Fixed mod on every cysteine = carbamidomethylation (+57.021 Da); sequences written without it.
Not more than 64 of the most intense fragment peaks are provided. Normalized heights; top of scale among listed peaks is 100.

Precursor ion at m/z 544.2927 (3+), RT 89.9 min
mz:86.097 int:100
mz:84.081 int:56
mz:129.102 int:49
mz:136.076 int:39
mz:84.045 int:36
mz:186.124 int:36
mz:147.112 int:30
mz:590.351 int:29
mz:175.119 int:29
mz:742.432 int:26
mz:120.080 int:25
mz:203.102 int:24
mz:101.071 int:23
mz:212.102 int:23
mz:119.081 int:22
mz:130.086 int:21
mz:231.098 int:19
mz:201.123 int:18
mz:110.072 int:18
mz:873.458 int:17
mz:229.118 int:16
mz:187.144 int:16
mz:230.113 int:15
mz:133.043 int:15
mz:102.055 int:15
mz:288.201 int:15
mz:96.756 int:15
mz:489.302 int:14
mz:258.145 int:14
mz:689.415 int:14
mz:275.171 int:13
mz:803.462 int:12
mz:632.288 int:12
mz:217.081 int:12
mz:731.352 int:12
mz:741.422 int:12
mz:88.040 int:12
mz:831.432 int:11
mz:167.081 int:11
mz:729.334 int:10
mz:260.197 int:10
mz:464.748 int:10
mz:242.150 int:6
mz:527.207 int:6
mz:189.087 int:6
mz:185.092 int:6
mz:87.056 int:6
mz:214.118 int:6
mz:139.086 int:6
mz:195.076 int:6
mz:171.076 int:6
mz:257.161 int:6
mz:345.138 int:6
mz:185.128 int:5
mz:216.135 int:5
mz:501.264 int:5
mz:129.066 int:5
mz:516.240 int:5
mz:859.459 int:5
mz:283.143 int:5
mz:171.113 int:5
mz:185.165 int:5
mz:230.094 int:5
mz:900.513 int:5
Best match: TESKADVPNVTTIQK, probability 0.99
PTMs: none; Elemental formula: C69H119N19O26; Mass error: -0.7 ppm; Share of listed intensity explained: 50%; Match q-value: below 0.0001; From protein: Coatomer subunit gamma (TRIADDRAFT_55337, B3RUL7); Precursor neutral mass: 1629.856 Da; Order not shown by the fragments: T1-E2, S3-D6, T12-I13
Annotation:
y1: 147.112
y2: 275.171
y4: 489.302
y5: 590.351
y6: 689.415
y7: 803.462
y8: 900.513
b2: 231.098
b6: 632.288
b7: 731.352
y1-H2O: 129.102
y1-NH3: 130.086
y2-H2O: 257.161
y2-NH3: 258.145
a2: 203.102
immonium E-H2O: 84.045
immonium K-NH3: 84.081
immonium L/I: 86.097
immonium N: 87.056
immonium D: 88.040
immonium Q: 101.071
immonium E: 102.055

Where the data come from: Species: Trichoplax sp. H2. Sample details: material: whole animals. Proteolytic enzyme: trypsin. Setup: Q Exactive, HCD.